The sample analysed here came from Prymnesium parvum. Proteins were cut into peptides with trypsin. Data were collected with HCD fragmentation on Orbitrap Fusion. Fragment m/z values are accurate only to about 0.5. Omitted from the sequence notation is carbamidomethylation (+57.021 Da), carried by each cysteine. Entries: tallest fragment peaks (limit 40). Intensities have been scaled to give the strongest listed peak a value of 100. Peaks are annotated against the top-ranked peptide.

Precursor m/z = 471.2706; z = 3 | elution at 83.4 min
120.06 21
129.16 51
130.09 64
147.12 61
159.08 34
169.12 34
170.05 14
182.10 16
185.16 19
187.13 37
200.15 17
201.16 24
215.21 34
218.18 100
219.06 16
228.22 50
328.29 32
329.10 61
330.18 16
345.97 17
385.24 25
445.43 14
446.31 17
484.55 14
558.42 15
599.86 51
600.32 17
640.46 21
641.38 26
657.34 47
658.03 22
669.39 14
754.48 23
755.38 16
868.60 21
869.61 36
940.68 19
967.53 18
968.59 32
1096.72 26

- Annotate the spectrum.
  129.16 (y1-H2O+); 147.12 (y1+); 159.08 (W immonium); 187.13 (a2+); 200.15 (y2-H2O+); 201.16 (y2-NH3+); 215.21 (b2+); 218.18 (y2+); 328.29 (b3+ or y3-H2O+); 445.43 (y4+); 484.55 (b8++); 558.42 (y5+); 599.86 (y10++); 657.34 (y11++); 967.53 (b8+)

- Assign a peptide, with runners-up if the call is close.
  VDLRPSWLVQAK - 0.99

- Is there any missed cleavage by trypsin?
  Missed cleavages: none.